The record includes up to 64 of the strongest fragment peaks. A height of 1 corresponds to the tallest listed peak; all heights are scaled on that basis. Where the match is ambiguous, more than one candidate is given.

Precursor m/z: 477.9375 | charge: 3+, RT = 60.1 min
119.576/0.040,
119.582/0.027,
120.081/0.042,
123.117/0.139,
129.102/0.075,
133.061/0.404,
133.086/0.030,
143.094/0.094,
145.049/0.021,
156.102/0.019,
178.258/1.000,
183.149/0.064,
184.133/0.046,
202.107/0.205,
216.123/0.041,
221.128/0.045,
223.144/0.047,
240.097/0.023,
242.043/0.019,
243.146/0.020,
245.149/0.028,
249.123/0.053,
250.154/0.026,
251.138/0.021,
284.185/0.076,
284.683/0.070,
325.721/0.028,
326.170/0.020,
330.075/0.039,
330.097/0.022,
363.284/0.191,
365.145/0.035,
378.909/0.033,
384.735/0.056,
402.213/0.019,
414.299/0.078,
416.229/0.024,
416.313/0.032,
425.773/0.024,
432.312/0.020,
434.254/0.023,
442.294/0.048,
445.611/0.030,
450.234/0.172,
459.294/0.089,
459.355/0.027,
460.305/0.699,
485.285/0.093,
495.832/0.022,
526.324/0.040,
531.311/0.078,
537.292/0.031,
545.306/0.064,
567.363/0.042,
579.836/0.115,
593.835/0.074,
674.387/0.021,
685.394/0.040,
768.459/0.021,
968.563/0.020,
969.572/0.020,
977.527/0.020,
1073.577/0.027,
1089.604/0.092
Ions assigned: 133.061: y1 +N; 416.229: b3 +KTW; 1089.604: b9; 545.306: b9 2+; 593.835: b10 2+ +P; 326.170: y3-NH3; 120.081: imm(F)
Putative IDs:
- KTWKFVEGLPIN | 90%
Intensity explained: 14% | Bond coverage: 4 of 11 | Protein: Malate dehydrogenase, cytoplasmic (MDH1, P40925) | Location: 295-306 | Protein's organism: Homo sapiens | Residues whose order the peaks leave open: K1-W3, K4-L9

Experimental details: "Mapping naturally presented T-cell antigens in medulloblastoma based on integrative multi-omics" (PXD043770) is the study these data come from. The sample comes from Homo sapiens. The peptides went into the measurement without being digested by a protease. Spectra were recorded on Orbitrap Fusion Lumos using HCD fragmentation.